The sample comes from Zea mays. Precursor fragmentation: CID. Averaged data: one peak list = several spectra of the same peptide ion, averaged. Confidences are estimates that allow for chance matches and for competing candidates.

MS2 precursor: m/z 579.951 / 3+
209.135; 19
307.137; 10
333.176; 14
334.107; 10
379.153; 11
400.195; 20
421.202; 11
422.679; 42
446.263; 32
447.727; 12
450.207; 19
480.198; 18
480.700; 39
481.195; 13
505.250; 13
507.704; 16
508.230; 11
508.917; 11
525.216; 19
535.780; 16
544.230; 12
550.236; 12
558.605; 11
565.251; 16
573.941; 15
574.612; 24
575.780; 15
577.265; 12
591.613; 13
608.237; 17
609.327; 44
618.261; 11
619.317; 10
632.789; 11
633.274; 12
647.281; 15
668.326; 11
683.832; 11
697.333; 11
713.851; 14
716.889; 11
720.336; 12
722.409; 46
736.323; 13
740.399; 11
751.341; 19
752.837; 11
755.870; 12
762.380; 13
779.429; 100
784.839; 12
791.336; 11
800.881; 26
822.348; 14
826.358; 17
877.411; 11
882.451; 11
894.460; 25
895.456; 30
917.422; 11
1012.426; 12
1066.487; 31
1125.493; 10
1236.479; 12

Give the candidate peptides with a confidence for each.
HVC[Carbamidomethyl]FKGDN[Deamidated]GLYLSAR - 0.99

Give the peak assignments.
333.18: y3, 446.26: y4, 609.33: y5, 722.41: y6, 779.43: y7, 894.46: y8, 447.73: y8++, 505.25: y9++, 1066.49: y10, 751.34: y13++, 800.88: y14++, 544.23: b4, 422.68: b7++, 480.20: b8++, 565.25: b10++, 762.38: y7-NH3, 877.41: y8-NH3, 379.15: b3-H2O, 826.36: b7-H2O, 209.14: a2, 573.94: precursor-H2O+++

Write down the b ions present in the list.
b4, b7, b8 and b10.